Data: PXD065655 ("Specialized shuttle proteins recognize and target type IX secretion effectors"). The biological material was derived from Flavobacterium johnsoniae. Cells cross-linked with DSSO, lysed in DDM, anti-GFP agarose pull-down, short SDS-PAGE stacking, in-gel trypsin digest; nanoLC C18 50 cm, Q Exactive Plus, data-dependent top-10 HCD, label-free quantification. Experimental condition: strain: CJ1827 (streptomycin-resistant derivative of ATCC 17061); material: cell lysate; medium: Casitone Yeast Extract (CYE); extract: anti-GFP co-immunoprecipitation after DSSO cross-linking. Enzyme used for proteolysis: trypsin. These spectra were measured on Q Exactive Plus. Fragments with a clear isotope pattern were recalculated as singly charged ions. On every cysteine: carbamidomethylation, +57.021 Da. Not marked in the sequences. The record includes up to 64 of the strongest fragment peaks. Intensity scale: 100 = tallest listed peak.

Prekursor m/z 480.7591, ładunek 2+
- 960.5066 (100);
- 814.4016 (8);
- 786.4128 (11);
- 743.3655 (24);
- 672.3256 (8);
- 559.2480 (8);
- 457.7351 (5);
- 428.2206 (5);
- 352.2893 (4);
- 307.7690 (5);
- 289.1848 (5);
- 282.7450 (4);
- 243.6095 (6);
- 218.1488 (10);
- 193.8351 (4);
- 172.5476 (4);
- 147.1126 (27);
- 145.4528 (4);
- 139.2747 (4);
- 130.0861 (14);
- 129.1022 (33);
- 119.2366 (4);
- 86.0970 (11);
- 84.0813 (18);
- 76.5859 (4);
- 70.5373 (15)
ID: RDSEALAAK
Match probability: 0.99
Theoretical neutral mass: 959.5036 Da
Precursor error: +0.0 ppm
Cleavages seen: 4 of 8
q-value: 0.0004
Neutral mass: 959.504 Da
Order not fixed by the main ion series: R1-A5
Peaks accounted for: 84.0813 -> imm. K-NH3; 86.0970 -> imm. L/I; 129.1022 -> y(1)-H2O; 130.0861 -> y(1)-NH3; 147.1126 -> y(1); 218.1488 -> y(2); 289.1848 -> y(3); 559.2480 -> b(5); 672.3256 -> b(6); 743.3655 -> b(7); 814.4016 -> b(8); 960.5066 -> prec